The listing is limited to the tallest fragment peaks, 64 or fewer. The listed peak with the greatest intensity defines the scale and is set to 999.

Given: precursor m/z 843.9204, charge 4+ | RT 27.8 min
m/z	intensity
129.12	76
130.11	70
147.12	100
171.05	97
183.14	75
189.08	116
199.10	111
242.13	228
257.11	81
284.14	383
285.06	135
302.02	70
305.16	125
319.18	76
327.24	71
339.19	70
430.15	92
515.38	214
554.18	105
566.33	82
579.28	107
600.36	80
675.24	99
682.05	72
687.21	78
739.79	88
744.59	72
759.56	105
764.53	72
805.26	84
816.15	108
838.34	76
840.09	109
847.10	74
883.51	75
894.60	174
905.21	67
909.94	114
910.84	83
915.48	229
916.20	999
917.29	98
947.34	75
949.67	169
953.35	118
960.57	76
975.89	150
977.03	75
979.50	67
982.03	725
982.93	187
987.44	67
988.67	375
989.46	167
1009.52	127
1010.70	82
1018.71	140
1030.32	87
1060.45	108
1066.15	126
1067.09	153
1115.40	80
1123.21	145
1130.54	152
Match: STIQPTPLQM[+15.9949]ELEEEIHQHQAQLC[+57.0215]PITGK
Match confidence: confident
PTMs: oxidation on M10 and carbamidomethylation on C24
Chemical formula: C144H234N40O49S2
Explained intensity: 48%
Neutral mass: 3371.652 Da
Assignments:
* 129.12 = y1-H2O
* 147.12 = y1
* 171.05 = b2-H2O
* 189.08 = b2
* 284.14 = b3-H2O
* 302.02 = b3
* 305.16 = y3
* 430.15 = b4
* 515.38 = y5
* 600.36 = a6
* 675.24 = y6
* 759.56 = y13²⁺
* 816.15 = y14²⁺
* 838.34 = b8
* 883.51 = y22³⁺
* 916.20 = y8 or y23³⁺
* 949.67 = y24³⁺ or b9-NH3
* 982.03 = y25³⁺
* 987.44 = y9
* 1009.52 = y17²⁺
* 1066.15 = y18²⁺
* 1115.40 = y10
* 1130.54 = y19²⁺

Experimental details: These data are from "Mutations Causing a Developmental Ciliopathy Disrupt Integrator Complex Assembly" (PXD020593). Species listed for the study: Drosophila melanogaster and Homo sapiens. The protein sample was treated with trypsin for digestion. Spectra from Orbitrap Fusion. MS2 resolution: low (0.5 m/z tolerance).